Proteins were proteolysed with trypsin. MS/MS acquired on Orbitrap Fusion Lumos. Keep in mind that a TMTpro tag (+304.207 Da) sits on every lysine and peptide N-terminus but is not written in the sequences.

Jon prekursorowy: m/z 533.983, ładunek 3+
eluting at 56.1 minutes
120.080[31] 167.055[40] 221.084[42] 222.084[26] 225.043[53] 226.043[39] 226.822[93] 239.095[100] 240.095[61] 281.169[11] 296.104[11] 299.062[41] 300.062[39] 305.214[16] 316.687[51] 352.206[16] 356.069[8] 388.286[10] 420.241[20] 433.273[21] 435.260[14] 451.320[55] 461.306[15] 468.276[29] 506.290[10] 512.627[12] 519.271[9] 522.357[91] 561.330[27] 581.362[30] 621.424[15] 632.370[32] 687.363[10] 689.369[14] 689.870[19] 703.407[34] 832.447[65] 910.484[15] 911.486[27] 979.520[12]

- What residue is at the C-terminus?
  Lysine (K)

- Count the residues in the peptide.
  It has 9 residues.

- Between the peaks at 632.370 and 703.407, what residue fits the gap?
  Taking the difference yields 71.037, in agreement with alanine (A), residue mass 71.037.

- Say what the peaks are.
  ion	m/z
y1 +K	451.32
y2 +A	522.36
y3 +V	621.42
b1 +Q	433.27
b2 +Q	561.33
b3 +A	632.37
b4 +A	703.41
b5 +E	832.45
b6 +F	979.52
F immonium	120.08
whole tag	305.21

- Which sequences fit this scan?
  1. QQAAEFVAK: 0.99

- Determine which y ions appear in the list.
  y1, y2 and y3.

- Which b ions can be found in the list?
  b1, b2, b3, b4, b5 and b6.